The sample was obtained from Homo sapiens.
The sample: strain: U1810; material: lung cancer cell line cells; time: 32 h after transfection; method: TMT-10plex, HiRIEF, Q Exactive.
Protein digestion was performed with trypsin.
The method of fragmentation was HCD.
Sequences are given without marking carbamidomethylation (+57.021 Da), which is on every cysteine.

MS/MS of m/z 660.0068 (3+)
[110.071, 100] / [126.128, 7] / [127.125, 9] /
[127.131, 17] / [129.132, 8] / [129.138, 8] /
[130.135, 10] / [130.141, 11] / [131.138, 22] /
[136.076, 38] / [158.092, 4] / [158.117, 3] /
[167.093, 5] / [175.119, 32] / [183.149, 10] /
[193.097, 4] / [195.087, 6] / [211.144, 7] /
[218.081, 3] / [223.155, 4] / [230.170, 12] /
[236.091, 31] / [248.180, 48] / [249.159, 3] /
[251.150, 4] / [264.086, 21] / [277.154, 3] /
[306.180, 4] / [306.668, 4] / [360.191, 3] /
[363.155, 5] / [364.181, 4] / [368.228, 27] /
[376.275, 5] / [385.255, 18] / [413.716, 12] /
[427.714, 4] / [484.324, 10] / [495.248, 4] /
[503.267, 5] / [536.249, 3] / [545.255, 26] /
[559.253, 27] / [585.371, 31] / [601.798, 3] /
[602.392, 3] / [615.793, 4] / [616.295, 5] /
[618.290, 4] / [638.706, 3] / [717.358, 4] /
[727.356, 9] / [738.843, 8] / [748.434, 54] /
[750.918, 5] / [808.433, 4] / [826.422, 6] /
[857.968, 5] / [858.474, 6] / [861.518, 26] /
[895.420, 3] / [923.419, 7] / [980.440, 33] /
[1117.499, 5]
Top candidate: SGGKYVDSEGHLYTVPIR
P(correct): 90%
Mods: none | Precursor mass error: +1.5 ppm | Cleavages seen: 8 of 17 | Protein: Caveolin-1 (CAV1, Q03135) | Residues: 2-19 | Species: Homo sapiens
Marked peaks:
| m/z | ion |
|---|---|
| 110.071 | imm(H) |
| 136.076 | imm(Y) |
| 158.092 | y1-NH3 |
| 167.093 | internal GH-CO |
| 175.119 | y1 |
| 183.149 | internal PI-CO |
| 195.087 | internal GH |
| 211.144 | internal PI |
| 223.155 | internal HL-CO |
| 249.159 | internal LY-CO |
| 251.150 | internal HL |
| 277.154 | internal LY |
| 368.228 | y3-NH3 |
| 385.255 | y3 |
| 484.324 | y4 |
| 559.253 | b11^2 |
| 585.371 | y5 |
| 615.793 | b12^2 |
| 616.295 | b12^2 M+1 |
| 738.843 | b14-H2O^2 |
| 748.434 | y6 |
| 861.518 | y7 |
| 895.420 | a9 |
| 923.419 | b9 |
| 980.440 | b10 |
| 1117.499 | b11 |